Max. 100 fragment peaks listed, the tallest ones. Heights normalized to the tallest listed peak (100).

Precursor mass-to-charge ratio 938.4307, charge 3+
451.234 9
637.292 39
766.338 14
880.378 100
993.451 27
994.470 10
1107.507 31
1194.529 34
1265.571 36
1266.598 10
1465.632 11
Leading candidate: VGEPTTEETKEFAEASNINEGEFER
Match probability: 90%
Could also be: -
Molecular formula: C119H181N31O48 | Calculated mass: 2812.2675 Da | Cleavages seen: 9 of 24 | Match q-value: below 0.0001 | From protein: Peroxisomal membrane protein PEX30 (PEX30, Q06169) | Residues: 457-481 | Measured neutral mass: 2812.270 Da
Ions assigned:
y3 451.234
y5 637.292
y6 766.338
y7 880.378
y8 993.451
y9 1107.507
y10 1194.529
y11 1265.571
y13 1465.632

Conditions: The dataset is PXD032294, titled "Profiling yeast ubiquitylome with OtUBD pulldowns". The biological material was derived from Saccharomyces cerevisiae. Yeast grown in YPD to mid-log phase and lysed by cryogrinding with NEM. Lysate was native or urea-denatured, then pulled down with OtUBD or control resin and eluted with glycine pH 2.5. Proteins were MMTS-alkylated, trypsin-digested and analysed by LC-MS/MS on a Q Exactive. Conditions of this sample: material: whole cell lysate, affinity pulldown eluate; medium: YPD; time: mid-exponential phase. Proteins were subjected to digestion with trypsin. Acquisition instrument: Q Exactive.